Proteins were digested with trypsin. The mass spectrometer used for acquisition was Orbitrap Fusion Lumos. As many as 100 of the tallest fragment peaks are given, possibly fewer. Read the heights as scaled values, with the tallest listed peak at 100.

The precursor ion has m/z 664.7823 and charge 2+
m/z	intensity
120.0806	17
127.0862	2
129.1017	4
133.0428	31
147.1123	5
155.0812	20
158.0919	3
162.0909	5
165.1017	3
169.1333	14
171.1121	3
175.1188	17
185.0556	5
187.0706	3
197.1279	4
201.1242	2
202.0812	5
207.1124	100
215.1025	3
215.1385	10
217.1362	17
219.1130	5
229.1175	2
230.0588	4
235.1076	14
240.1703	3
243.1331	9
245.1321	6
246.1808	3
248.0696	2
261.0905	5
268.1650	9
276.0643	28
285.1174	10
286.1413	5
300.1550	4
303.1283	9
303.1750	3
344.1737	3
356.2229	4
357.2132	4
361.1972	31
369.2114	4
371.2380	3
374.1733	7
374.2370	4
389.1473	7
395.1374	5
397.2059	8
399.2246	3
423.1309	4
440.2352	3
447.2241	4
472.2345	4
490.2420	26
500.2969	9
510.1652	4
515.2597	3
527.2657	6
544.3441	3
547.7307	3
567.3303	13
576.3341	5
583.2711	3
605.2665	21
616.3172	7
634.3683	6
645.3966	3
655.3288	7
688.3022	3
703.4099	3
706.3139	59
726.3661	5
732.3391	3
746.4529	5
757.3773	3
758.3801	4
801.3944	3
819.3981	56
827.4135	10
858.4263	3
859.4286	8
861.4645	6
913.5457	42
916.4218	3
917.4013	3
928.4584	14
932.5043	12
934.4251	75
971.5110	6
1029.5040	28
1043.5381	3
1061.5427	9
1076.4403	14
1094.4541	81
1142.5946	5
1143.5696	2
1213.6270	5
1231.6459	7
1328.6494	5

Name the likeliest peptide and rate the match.
SFC[+57.0215]DLTDEWR
Confidence: 99%

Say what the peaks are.
ion	m/z
F immonium	120.0806
C(cam) immonium	133.0428
y1-NH3	158.0919
y1	175.1188
internal-LT-H2O	197.1279
internal-DL-CO	201.1242
a2	207.1124
internal-LT	215.1385
internal-DL	229.1175
b2	235.1076
internal-C[+57.0215]D-CO	248.0696
internal-C[+57.0215]D	276.0643
y2-NH3	344.1737
y2	361.1972
internal-C[+57.0215]DL	389.1473
b3	395.1374
internal-FC[+57.0215]D	423.1309
y3-H2O	472.2345
y3	490.2420
b4	510.1652
y8 2+	547.7307
y4	605.2665
y5-H2O	688.3022
y5	706.3139
y6-H2O	801.3944
y6	819.3981
y7-H2O	916.4218
y7-NH3	917.4013
y7	934.4251
y8-H2O	1076.4403
y8	1094.4541

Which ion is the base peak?
Assignment for m/z 207.1124: a2, i.e. the first 2 residues (SF), charge 1+, minus CO.

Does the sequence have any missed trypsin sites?
None were missed.

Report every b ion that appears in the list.
b2, b3 and b4.